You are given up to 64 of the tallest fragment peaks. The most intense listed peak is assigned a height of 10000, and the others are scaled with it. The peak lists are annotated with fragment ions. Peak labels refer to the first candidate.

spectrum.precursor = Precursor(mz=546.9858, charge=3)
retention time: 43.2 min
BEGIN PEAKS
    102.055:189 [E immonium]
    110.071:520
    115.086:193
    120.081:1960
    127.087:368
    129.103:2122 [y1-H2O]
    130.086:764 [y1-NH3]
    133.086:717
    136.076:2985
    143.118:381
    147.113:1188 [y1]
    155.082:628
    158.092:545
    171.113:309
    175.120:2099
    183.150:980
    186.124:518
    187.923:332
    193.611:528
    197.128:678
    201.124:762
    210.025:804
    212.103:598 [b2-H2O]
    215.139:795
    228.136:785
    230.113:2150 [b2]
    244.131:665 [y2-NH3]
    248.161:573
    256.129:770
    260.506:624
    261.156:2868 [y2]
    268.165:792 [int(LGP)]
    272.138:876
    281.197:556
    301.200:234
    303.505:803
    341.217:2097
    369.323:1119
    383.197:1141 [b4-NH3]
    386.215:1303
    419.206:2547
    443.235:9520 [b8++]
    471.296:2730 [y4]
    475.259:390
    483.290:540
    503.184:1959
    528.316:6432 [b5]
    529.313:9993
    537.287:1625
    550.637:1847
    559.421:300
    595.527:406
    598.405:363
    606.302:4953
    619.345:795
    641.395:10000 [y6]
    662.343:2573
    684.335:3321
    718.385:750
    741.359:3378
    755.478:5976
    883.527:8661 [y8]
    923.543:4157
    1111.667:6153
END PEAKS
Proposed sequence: TQIGKVEEILGPINK [99%]
Mass error: +0.2 ppm
Bond coverage: 8 of 14
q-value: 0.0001
Protein match: H/ACA ribonucleoprotein complex subunit (CHLRE_13g567850v5, A0A2K3CZF8)
Residues: 89-103
Order not fixed by the main ion series: T1-Q2, I3-K5, V6-E7, L10-G11, P12-I13

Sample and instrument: The sample was sourced from Chlamydomonas reinhardtii. Experimental condition: material: cells, membrane-enriched pellet; treatment: UV-B; time: 16 h; medium: High Salt Medium. Digestion: trypsin. MS used: Q Exactive HF.